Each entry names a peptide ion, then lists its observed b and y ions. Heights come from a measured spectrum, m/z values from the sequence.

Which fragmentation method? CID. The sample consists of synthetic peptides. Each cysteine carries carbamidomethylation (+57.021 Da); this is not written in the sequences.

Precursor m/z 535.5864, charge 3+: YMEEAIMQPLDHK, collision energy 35
mz:200.103; intensity:0.01; annotation:y3^2 / mz:284.172; intensity:0.02; annotation:y2 / mz:295.111; intensity:0.08; annotation:b2
mz:305.171; intensity:0.02; annotation:y5^2 / mz:369.201; intensity:0.01; annotation:y6^2 / mz:399.199; intensity:0.01; annotation:y3
mz:424.154; intensity:0.02; annotation:b3 / mz:434.721; intensity:0.05; annotation:y7^2 / mz:491.263; intensity:0.03; annotation:y8^2
mz:512.283; intensity:0.01; annotation:y4 / mz:526.781; intensity:0.05; annotation:y9^2 / mz:553.196; intensity:0.01; annotation:b4
mz:591.303; intensity:0.11; annotation:y10^2 / mz:609.336; intensity:0.16; annotation:y5 / mz:624.233; intensity:0.02; annotation:b5
mz:655.824; intensity:1.00; annotation:y11^2 / mz:721.344; intensity:0.22; annotation:y12^2 / mz:729.823; intensity:0.01; annotation:b12^2
mz:737.317; intensity:0.09; annotation:b6 / mz:737.394; intensity:0.09; annotation:y6 / mz:868.358; intensity:0.04; annotation:b7
mz:868.435; intensity:0.04; annotation:y7 / mz:981.519; intensity:0.01; annotation:y8 / mz:996.417; intensity:0.01; annotation:b8
mz:1052.556; intensity:0.01; annotation:y9 / mz:1181.598; intensity:0.01; annotation:y10

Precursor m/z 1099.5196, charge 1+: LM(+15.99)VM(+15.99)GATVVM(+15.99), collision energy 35
mz:360.195; intensity:0.03; annotation:b3 / mz:364.190; intensity:0.01; annotation:y3 / mz:465.238; intensity:0.06; annotation:y4
mz:507.231; intensity:0.13; annotation:b4 / mz:536.275; intensity:0.02; annotation:y5 / mz:564.252; intensity:0.04; annotation:b5
mz:593.296; intensity:0.12; annotation:y6 / mz:635.289; intensity:0.26; annotation:b6 / mz:736.337; intensity:0.20; annotation:b7
mz:740.332; intensity:0.13; annotation:y7 / mz:835.405; intensity:1.00; annotation:b8 / mz:839.400; intensity:0.20; annotation:y8
mz:934.474; intensity:0.85; annotation:b9 / mz:986.436; intensity:0.02; annotation:y9

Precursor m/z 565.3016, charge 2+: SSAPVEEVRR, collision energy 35
mz:175.071; intensity:0.17; annotation:b2 / mz:175.119; intensity:0.17; annotation:y1 / mz:246.108; intensity:0.01; annotation:b3
mz:331.220; intensity:0.02; annotation:y2 / mz:343.161; intensity:0.02; annotation:b4 / mz:344.690; intensity:0.03; annotation:y5^2
mz:394.225; intensity:0.02; annotation:y6^2 / mz:430.288; intensity:0.21; annotation:y3 / mz:442.230; intensity:0.01; annotation:b5
mz:442.751; intensity:1.00; annotation:y7^2 / mz:478.246; intensity:0.36; annotation:b9^2 / mz:478.270; intensity:0.36; annotation:y8^2
mz:521.786; intensity:0.07; annotation:y9^2 / mz:559.331; intensity:0.10; annotation:y4 / mz:571.272; intensity:0.01; annotation:b6
mz:688.374; intensity:0.07; annotation:y5 / mz:700.315; intensity:0.02; annotation:b7 / mz:787.442; intensity:0.04; annotation:y6
mz:799.383; intensity:0.02; annotation:b8 / mz:884.495; intensity:0.11; annotation:y7 / mz:955.484; intensity:0.37; annotation:b9
mz:955.532; intensity:0.37; annotation:y8